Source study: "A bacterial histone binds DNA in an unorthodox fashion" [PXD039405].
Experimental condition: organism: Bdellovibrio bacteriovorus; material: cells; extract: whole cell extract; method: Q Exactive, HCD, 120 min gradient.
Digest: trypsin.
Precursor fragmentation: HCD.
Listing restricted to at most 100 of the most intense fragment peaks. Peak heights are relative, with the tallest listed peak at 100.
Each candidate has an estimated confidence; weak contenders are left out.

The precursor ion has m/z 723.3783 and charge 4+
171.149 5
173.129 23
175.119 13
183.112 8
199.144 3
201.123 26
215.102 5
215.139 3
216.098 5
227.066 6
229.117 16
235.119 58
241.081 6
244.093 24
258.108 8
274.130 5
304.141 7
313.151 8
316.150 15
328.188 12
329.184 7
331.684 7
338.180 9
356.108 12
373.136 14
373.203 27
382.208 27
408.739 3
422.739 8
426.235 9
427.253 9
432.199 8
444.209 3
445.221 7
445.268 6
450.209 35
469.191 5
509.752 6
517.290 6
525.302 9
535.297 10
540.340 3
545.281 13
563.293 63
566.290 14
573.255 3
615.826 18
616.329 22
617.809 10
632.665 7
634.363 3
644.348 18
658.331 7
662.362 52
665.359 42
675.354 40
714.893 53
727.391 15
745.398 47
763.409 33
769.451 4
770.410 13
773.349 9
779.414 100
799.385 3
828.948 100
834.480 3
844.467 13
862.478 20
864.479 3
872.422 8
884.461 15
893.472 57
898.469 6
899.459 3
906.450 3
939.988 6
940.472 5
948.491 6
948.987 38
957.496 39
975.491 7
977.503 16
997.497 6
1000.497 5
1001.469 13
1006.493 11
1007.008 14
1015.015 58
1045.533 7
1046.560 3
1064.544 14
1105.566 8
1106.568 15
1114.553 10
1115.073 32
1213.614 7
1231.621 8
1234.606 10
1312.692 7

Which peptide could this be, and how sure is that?
1. HPSQIVTVDQEVEVVVLEVDTENRR | almost certain, 99%

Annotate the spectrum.
175.12 = y(1); 675.35 = y(5); 338.18 = y(5) 2+; 509.75 = y(8) 2+; 566.29 = y(9) 2+; 615.83 = y(10) 2+; 665.36 = y(11) 2+; 714.89 = y(12) 2+; 779.41 = y(13) 2+; 828.95 = y(14) 2+; 893.47 = y(15) 2+; 957.50 = y(16) 2+; 1015.02 = y(17) 2+; 1064.54 = y(18) 2+; 1115.07 = y(19) 2+; 235.12 = b(2); 450.21 = b(4); 563.29 = b(5); 662.36 = b(6); 331.68 = b(6) 2+; 763.41 = b(7); 382.21 = b(7) 2+; 862.48 = b(8); 977.50 = b(9); 1105.57 = b(10); 1234.61 = b(11); 617.81 = b(11) 2+; 427.25 = y(3)-H2O; 658.33 = y(5)-NH3; 773.35 = y(6)-NH3; 872.42 = y(7)-NH3; 1001.47 = y(8)-NH3; 1114.55 = y(9)-NH3; 1213.61 = y(10)-NH3; 1312.69 = y(11)-NH3; 770.41 = y(13)-H2O 2+; 884.46 = y(15)-H2O 2+; 948.49 = y(16)-H2O 2+; 948.99 = y(16)-NH3 2+; 1006.49 = y(17)-NH3 2+; 1106.57 = y(19)-NH3 2+; 304.14 = b(3)-H2O; 432.20 = b(4)-H2O; 545.28 = b(5)-H2O; 644.35 = b(6)-H2O; 745.40 = b(7)-H2O; 373.20 = b(7)-H2O 2+; 844.47 = b(8)-H2O; 422.74 = b(8)-H2O 2+; 535.30 = a(5); 634.36 = a(6); 834.48 = a(8); 171.15 = int(VV-CO); 173.13 = int(VT-CO); 183.11 = int(VT-H2O); 199.14 = int(VV); 201.12 = int(VT); 215.10 = int(VD); 216.10 = int(SQ); 229.12 = int(EV); 244.09 = int(DQ); 258.11 = int(QE); 313.15 = int(PSQ); 316.15 = int(TVD); 328.19 = int(VEV); 329.18 = int(SQI); 373.14 = int(DQE); 426.24 = int(PSQI); 444.21 = int(TVDQ); 525.30 = int(PSQIV); 616.33 = y(10) 2+ iso1